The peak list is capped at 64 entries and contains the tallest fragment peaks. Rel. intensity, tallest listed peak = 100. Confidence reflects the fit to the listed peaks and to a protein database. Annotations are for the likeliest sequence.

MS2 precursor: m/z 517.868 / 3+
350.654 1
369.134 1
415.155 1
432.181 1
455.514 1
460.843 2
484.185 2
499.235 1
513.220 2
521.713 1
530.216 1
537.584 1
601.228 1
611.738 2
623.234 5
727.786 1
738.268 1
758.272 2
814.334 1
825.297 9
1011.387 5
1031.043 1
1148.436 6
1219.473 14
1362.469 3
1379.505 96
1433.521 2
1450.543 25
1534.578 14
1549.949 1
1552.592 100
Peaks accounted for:
mz,ion
623.234,y(4)
738.268,y(5)
825.297,y(6)
1011.387,y(7)
1148.436,y(8)
1219.473,y(9)
1379.505,y(10)
1450.543,y(11)
484.185,y(11)^3
814.334,b(7)
1362.469,y(10)-NH3
1433.521,y(11)-NH3
369.134,int(C[Carbamidomethyl]AH)
Candidate peptides:
  TAC[Carbamidomethyl]AHWSDQC[Carbamidomethyl]C[Carbamidomethyl]R	0.99
Mods: carbamidomethylation on C3, carbamidomethylation on C10 and carbamidomethylation on C11
Formula: C60H90N22O21S3
Theoretical neutral mass: 1550.5813 Da
Species: Mus musculus

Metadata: Origin (species): Mus musculus. Sample details: material: kidney. Proteins were subjected to digestion with trypsin. Measured on timsTOF Pro. Processing: isotope clusters collapsed and converted to charge 1; other peaks left as measured.